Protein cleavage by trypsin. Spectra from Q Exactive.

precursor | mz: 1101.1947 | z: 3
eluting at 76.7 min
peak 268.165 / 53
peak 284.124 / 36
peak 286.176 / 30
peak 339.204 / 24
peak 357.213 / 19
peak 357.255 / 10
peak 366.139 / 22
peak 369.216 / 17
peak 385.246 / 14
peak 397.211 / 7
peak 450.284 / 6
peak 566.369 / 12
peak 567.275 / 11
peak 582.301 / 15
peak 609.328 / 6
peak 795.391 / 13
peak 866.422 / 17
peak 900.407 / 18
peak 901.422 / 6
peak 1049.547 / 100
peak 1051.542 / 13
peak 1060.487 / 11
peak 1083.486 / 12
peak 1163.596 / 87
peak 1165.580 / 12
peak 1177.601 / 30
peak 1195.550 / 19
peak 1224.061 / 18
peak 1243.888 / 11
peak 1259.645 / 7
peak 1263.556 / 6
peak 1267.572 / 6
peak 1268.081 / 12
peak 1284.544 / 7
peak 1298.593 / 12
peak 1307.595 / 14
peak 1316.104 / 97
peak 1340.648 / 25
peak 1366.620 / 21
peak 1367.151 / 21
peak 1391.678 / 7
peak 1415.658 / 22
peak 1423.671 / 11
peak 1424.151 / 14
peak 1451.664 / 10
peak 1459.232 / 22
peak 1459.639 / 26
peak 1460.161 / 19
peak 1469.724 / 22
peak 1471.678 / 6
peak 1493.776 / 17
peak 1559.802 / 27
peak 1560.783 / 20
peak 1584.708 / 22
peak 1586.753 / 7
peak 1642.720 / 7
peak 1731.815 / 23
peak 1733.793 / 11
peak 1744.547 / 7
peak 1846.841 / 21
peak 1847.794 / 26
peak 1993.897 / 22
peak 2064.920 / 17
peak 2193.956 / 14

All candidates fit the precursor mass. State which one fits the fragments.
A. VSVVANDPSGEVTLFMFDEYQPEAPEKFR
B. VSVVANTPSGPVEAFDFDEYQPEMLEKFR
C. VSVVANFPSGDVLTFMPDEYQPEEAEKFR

VSVVANTPSGPVEAFDFDEYQPEMLEKFR, choice B. Compare the matched b and y ions: 5 for A, 20 for B and 6 for C.

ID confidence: confident
Fragment annotation:
450.284 y3
1049.547 y8
1177.601 y9
1340.648 y10
1469.724 y11
1584.708 y12
1731.815 y13
866.422 y13²⁺
1846.841 y14
1993.897 y15
2064.920 y16
2193.956 y17
1195.550 y19²⁺
1224.061 y20²⁺
1267.572 y21²⁺
1316.104 y22²⁺
1366.620 y23²⁺
1423.671 y24²⁺
286.176 b3
385.246 b4
1307.595 y22-NH3²⁺
268.165 b3-H2O
357.213 int. SVVA
567.275 int. PSGPVE
1268.081 y21²⁺+i